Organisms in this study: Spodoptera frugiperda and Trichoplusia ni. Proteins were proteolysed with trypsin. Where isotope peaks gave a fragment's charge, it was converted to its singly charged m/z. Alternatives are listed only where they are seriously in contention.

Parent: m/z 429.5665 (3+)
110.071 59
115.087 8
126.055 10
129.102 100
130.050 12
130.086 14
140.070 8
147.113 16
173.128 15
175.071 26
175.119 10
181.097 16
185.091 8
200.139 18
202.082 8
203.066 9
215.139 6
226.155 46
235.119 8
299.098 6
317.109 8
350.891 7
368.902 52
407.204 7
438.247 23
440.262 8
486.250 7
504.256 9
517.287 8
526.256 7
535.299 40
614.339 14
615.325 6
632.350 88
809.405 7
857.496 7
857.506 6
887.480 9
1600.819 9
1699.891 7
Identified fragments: 147.113 y(1); 438.247 y(4); 535.299 y(5); 632.350 y(6); 857.496 y(8); 203.066 b(2); 317.109 b(3); 129.102 y(1)-H2O; 130.086 y(1)-NH3; 615.325 y(6)-NH3; 299.098 b(3)-H2O; 175.071 a(2); 202.082 internal SN; 226.155 internal PK; 110.071 imm(H)
Peptide: DSNIPKPPPGHK (secure, 99%)
Chemical formula: C57H91N17O17; Calculated monoisotopic mass: 1285.6779 Da; Protein's organism: Spodoptera frugiperda; Order not fixed by the main ion series: D1-S2, P5-K6, P9-H11